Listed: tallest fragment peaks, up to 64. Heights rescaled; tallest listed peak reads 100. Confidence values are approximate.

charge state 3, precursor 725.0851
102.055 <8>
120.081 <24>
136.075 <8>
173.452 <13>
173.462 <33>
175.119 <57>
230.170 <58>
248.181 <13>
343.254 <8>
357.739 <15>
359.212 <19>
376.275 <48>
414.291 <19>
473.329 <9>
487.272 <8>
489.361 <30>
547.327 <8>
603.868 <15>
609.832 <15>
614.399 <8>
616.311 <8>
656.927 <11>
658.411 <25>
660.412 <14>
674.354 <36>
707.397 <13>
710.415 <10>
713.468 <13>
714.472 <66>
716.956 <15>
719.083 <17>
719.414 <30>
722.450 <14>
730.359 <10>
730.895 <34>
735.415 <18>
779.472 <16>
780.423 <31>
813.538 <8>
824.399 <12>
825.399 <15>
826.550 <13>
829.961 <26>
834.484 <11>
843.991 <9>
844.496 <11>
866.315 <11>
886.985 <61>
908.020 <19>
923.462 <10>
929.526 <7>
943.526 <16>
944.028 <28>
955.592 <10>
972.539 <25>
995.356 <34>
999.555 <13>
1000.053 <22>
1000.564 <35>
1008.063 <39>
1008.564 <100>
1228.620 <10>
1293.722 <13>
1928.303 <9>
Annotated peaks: [(175.12, "y1"), (614.40, "y5"), (713.47, "y6"), (826.55, "y7"), (955.59, "y8"), (656.93, "y9^2"), (722.45, "y10^2"), (779.47, "y11^2"), (843.99, "y12^2"), (908.02, "y13^2"), (359.21, "b1"), (487.27, "b2"), (616.31, "b3"), (730.36, "b4"), (609.83, "b6^2"), (674.35, "b7^2"), (730.90, "b8^2"), (780.42, "b9^2"), (829.96, "b10^2"), (886.99, "b11^2"), (943.53, "b12^2"), (719.08, "parent-H2O^3"), (719.41, "parent-NH3^3"), (102.06, "imm(E)"), (230.17, "whole tag"), (844.50, "y12^2+i"), (944.03, "b12^2+i")]
Best hit: (tmt)-EQENMK(tmt)ELVVNLLR, firm, 99%
Molecular formula: C89[13C]8H167N23[15N]2O28S
Error: -0.3 ppm
Intensity explained: 43%
Bond coverage: 13 of 13
Source protein: Coiled-coil domain-containing protein 146 (CCDC146, Q8IYE0)
Organism: Homo sapiens
Observed mass: 2172.233 Da
Order taken from the database: none

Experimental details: Sample origin: Homo sapiens. Enzymatic digestion was performed using trypsin. Acquired on Orbitrap Fusion with HCD.